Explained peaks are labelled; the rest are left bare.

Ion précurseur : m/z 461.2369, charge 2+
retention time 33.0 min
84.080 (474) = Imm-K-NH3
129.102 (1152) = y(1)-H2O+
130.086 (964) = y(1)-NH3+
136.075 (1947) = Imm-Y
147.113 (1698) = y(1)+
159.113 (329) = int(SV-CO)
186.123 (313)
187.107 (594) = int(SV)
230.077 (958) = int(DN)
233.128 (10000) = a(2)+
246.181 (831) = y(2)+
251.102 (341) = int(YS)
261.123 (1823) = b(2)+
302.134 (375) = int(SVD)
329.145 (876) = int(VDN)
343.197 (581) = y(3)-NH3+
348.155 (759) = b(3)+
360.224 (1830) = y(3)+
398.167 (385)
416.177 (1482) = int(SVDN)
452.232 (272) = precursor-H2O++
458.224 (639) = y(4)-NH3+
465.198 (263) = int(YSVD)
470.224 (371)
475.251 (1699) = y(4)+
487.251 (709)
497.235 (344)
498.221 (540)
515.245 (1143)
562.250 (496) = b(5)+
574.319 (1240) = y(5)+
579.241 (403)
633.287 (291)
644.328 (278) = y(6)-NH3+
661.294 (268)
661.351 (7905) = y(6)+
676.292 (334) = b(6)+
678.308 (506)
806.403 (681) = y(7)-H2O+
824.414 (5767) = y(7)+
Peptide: PYSVDNVK (99%)
PTMs: none | Chemical formula: C41H64N10O14 | Explained intensity: 90% | Backbone bonds with an ion: 7 of 7 | Neutral mass: 920.459 Da

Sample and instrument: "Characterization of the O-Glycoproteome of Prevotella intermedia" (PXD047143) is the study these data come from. Sample organism: Prevotella intermedia ATCC 25611 = DSM 20706. Proteins were subjected to digestion with trypsin. Source instrument: Orbitrap Fusion Lumos.